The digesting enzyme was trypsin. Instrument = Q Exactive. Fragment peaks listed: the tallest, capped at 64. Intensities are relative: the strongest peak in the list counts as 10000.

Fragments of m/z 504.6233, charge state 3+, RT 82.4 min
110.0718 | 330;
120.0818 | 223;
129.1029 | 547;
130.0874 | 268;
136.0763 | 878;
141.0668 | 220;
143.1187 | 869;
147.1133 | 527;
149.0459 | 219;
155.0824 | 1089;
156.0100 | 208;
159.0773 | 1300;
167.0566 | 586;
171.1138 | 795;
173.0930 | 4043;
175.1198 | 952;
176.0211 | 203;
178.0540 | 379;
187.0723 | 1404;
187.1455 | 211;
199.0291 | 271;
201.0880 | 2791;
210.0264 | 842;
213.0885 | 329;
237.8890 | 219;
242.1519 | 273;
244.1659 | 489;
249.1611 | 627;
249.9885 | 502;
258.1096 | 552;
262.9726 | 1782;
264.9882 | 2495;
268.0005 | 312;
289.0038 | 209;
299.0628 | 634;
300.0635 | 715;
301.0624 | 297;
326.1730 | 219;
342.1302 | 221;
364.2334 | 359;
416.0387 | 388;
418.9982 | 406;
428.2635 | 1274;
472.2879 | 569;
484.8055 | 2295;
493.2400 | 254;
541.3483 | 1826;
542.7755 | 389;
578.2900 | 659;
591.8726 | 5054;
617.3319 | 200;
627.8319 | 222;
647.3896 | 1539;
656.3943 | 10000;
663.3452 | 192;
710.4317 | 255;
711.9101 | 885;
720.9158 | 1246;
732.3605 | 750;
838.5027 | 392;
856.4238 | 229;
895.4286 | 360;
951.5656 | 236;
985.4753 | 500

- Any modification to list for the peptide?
  Negative.

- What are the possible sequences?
  1. AEETLLQVRPSIR (99%)

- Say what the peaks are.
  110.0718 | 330 ?;
120.0818 | 223 ?;
129.1029 | 547 ?;
130.0874 | 268 ?;
136.0763 | 878 ?;
141.0668 | 220 ?;
143.1187 | 869 ?;
147.1133 | 527 ?;
149.0459 | 219 ?;
155.0824 | 1089 ?;
156.0100 | 208 ?;
159.0773 | 1300 ?;
167.0566 | 586 ?;
171.1138 | 795 ?;
173.0930 | 4043 a(2);
175.1198 | 952 y(1);
176.0211 | 203 ?;
178.0540 | 379 ?;
187.0723 | 1404 ?;
187.1455 | 211 ?;
199.0291 | 271 ?;
201.0880 | 2791 b(2);
210.0264 | 842 ?;
213.0885 | 329 ?;
237.8890 | 219 ?;
242.1519 | 273 internal LQ;
244.1659 | 489 ?;
249.1611 | 627 ?;
249.9885 | 502 ?;
258.1096 | 552 ?;
262.9726 | 1782 ?;
264.9882 | 2495 ?;
268.0005 | 312 ?;
289.0038 | 209 ?;
299.0628 | 634 ?;
300.0635 | 715 ?;
301.0624 | 297 ?;
326.1730 | 219 ?;
342.1302 | 221 ?;
364.2334 | 359 y(6)^2;
416.0387 | 388 ?;
418.9982 | 406 ?;
428.2635 | 1274 y(7)^2;
472.2879 | 569 y(4);
484.8055 | 2295 y(8)^2;
493.2400 | 254 ?;
541.3483 | 1826 y(9)^2;
542.7755 | 389 ?;
578.2900 | 659 ?;
591.8726 | 5054 y(10)^2;
617.3319 | 200 ?;
627.8319 | 222 ?;
647.3896 | 1539 y(11)-18^2;
656.3943 | 10000 y(11)^2;
663.3452 | 192 ?;
710.4317 | 255 y(6)-17;
711.9101 | 885 y(12)-18^2;
720.9158 | 1246 y(12)^2;
732.3605 | 750 ?;
838.5027 | 392 ?;
856.4238 | 229 ?;
895.4286 | 360 ?;
951.5656 | 236 ?;
985.4753 | 500 ?

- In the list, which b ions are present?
  b2.

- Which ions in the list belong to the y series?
  y1, y4, y6, y7, y8, y9, y10, y11 and y12.

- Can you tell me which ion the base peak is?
  At m/z 656.3943: y(11)^2, corresponding to the last 11 residues (ETLLQVRPSIR), charge 2+.

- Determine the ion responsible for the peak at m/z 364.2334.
  At m/z 364.2334: y(6)^2, corresponding to the last 6 residues (VRPSIR), charge 2+.